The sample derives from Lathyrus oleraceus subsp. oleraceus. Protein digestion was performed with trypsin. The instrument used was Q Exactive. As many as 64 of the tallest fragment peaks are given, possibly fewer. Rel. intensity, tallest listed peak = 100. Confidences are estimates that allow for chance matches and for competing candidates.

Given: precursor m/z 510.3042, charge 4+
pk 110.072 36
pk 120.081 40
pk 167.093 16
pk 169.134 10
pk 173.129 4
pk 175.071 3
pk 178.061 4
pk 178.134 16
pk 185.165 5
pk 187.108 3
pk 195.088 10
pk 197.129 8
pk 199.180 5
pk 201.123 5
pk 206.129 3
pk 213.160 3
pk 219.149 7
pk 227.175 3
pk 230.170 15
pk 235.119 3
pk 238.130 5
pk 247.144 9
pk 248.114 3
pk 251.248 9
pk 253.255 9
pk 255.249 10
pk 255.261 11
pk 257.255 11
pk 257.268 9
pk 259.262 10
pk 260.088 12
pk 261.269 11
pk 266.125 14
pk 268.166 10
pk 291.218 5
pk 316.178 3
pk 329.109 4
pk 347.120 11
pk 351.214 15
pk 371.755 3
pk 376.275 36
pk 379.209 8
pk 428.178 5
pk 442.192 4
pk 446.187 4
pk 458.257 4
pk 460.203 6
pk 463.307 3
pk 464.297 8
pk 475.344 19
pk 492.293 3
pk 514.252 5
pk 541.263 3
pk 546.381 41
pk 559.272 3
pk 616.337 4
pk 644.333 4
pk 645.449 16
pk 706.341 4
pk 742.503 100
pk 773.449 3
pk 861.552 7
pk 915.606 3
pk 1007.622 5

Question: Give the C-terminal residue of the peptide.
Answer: K, lysine.

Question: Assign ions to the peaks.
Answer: 110.07: H immonium; 120.08: F immonium; 167.09: int. GH-CO; 169.13: int. PV-CO; 173.13: a2; 175.07: int. SS; 185.17: int. VI-CO; 195.09: int. GH; 197.13: int. PV; 199.18: int. IL-CO; 201.12: b2; 213.16: int. VI; 219.15: int. VF-CO; 227.18: int. IL; 230.17: whole tag; 235.12: int. HP; 247.14: int. VF; 260.09: int. SGD; 266.13: int. AGH; 268.17: int. PVA; 347.12: int. SSGD; 371.76: y5(2+); 376.28: y1; 379.21: int. LAGH; 442.19: b5-H2O; 460.20: b5; 475.34: y2; 541.26: b6-H2O; 546.38: y3; 559.27: b6; 645.45: y4; 706.34: b7; 742.50: y5; 1007.62: y8

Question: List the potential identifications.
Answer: LSSGDVFVILAGHPVAVK(+229.16)
Confidence in the match: 99%

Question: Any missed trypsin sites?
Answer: The peptide contains none.